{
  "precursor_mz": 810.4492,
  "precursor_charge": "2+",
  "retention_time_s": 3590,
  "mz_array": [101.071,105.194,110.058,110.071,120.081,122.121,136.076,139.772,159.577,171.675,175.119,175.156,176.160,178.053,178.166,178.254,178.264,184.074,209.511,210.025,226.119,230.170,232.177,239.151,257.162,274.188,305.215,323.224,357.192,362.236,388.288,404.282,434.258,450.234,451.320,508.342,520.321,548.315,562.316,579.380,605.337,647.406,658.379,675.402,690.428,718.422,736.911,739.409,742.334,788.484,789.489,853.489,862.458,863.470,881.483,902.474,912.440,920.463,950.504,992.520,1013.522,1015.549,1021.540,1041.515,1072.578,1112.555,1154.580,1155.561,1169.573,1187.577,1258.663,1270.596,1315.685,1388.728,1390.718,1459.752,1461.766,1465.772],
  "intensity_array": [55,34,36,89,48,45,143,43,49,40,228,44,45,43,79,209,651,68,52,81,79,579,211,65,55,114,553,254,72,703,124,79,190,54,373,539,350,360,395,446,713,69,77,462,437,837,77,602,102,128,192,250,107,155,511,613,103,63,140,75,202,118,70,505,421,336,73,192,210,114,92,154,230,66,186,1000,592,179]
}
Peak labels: 718.422 = b4+, 605.337 = b3+, 362.236 = b1+, 902.474 = y5+, 739.409 = y4+, 305.215 = tag ion, 508.342 = y2+, 881.483 = b5+, 1041.515 = b6+, 579.380 = y3+, 690.428 = a4+, 1072.578 = y7+, 451.320 = y1+, 548.315 = b2+, 520.321 = a2+, 1112.555 = b7+, 853.489 = a5+, 1169.573 = b8+, 1013.522 = a6+, 863.470 = b5-H2O+, 136.076 = immonium Y, 1015.549 = y6+, 1258.663 = y8+, 357.192 = internal WGL
Proposed peptide: (+304.21)-GWGLYC(+57.02)AGK(+304.21)
Match probability: 99%
Elemental formula: C62[13C]14H116N14[15N]4O18S; Calculated mass: 1618.8787 Da; Precursor error: +3.2 ppm; Bonds covered: 8 of 8; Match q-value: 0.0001; Species: Mus musculus; Neutral mass: 1618.884 Da

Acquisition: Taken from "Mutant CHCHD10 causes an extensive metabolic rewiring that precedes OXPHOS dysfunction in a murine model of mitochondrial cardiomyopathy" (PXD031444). The material is from Mus musculus. Recorded for this sample: material: heart. Digestion was done with trypsin. Setup: Orbitrap Fusion Lumos, HCD.